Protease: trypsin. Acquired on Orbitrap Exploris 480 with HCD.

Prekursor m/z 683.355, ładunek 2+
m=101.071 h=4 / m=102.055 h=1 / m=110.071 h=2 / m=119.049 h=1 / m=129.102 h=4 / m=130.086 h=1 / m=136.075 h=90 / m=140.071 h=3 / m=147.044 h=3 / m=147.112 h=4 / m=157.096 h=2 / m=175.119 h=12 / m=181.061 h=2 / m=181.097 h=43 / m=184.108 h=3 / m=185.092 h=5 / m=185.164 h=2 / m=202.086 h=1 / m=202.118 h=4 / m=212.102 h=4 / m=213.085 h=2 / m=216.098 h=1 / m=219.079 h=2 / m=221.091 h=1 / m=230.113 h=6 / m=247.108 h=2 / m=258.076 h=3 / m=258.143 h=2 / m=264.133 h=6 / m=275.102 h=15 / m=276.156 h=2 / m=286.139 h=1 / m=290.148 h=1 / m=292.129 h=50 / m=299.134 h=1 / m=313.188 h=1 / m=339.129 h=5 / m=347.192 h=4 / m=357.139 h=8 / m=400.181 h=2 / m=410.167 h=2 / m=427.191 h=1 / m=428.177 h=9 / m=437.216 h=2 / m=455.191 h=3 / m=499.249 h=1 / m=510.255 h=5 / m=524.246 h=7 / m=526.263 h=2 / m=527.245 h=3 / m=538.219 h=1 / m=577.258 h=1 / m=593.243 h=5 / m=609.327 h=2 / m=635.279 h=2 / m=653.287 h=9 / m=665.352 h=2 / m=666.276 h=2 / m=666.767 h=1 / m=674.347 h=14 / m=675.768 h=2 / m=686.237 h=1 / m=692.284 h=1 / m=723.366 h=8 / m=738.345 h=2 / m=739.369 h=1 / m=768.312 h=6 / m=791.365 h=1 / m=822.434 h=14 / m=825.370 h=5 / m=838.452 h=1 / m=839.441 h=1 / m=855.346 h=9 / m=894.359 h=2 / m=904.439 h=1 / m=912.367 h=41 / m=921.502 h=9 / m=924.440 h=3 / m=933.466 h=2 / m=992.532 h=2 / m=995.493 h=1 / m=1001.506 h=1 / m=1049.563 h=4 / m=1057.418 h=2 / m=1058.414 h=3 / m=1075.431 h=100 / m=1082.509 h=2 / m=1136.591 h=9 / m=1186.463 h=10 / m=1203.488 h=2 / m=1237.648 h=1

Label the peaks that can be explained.
| m/z | ion |
|---|---|
| 136.075 | Imm-Y |
| 822.434 | y7 |
| 674.347 | prec-H2O^2 |
| 428.177 | b5-NH3 |
| 1136.591 | y11 |
| 921.502 | y8 |
| 723.366 | y6 |
| 357.139 | b4-NH3 |
| 230.113 | b2 |
| 510.255 | y4 |
| 129.102 | y1-H2O |
| 212.102 | b2-H2O |
| 101.071 | a1 |
| 147.112 | y1 |
| 347.192 | y3 |
| 202.118 | a2 |
| 1049.563 | y10 |
| 527.245 | b6-NH3 |
| 992.532 | y9 |
| 609.327 | y5 |
| 276.156 | y2 |
| 213.085 | b2-NH3 |
| 526.263 | b6-H2O |
| 258.143 | y2-H2O |
| 739.369 | b8-H2O |
| 427.191 | b5-H2O |
| 130.086 | y1-NH3 |
| 1237.648 | y12 |
| 1001.506 | b10-H2O |
| 299.134 | b3-H2O |
| 313.188 | int(VVN) |
| 216.098 | int(SGA) |
| 102.055 | Imm-E |

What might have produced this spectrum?
QTSGAVVNVYAEK
Estimated probability: 0.99
Other candidates: -
Looks chimeric with: YQYGSDESFDR, 2+, precursor 683.78. Ions: y1 175.119, b2 292.129, y3 437.216, b3 455.191, y4 524.246, y5 653.287, y6 768.312, y7 855.346, y8 912.367, y9 1075.431, y10 1203.488